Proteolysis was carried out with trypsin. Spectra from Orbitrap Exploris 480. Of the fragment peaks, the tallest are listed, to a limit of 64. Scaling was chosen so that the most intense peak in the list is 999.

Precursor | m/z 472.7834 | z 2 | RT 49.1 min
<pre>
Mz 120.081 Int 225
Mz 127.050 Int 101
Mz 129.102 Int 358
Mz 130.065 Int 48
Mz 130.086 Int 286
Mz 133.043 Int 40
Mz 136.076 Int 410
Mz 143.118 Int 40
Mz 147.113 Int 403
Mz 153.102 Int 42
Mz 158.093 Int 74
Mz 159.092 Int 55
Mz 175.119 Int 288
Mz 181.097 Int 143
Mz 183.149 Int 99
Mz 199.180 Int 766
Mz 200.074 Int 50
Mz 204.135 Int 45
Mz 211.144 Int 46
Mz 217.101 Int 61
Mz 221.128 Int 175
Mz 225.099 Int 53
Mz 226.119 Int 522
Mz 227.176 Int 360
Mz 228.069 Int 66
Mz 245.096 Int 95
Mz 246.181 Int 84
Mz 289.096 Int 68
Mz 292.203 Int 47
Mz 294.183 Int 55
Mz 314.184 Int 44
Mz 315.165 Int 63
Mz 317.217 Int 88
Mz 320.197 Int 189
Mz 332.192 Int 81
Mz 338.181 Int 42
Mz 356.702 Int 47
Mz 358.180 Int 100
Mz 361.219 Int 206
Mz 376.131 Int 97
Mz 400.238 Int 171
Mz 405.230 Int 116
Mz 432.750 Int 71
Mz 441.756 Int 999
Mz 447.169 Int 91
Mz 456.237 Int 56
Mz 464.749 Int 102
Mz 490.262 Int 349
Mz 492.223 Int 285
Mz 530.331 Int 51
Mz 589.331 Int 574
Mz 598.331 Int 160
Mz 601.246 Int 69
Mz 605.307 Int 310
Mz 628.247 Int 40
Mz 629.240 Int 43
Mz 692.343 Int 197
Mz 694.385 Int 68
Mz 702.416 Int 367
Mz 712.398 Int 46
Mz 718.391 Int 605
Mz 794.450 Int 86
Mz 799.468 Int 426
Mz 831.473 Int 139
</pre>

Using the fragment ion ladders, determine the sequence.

The precursor appears at m/z 472.7834 with charge 2+; its neutral mass is 943.552 Da.

With water plus a proton (19.018) as the starting point, the y ladder from the C-terminus reads:
y1 147.113: +128.095 = K
y2 204.135: +57.022 = G
y3 332.192: +128.057 = Q
y4 492.223: +160.031 = C(+57.02)
y5 605.307: +113.084 = L/I
y6 718.391: +113.084 = L/I
y7 831.473: +113.082 = L/I
The whole peptide (MH+) lies 113.09 above the last y ion, matching L/I

LLLLC[Carbamidomethyl]QGK matches; calculated mass 943.552 Da. The masses do not tell L from I, so that choice is not read from the ladders.

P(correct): 99%
Fragment annotation:
y1-18: 129.102
y1-17: 130.086
Imm-C(cam): 133.043
y1: 147.113
a2: 199.180
y2: 204.135
b2: 227.176
y3-18: 314.184
y3-17: 315.165
y3: 332.192
y4: 492.223
y5: 605.307
y6: 718.391
y7: 831.473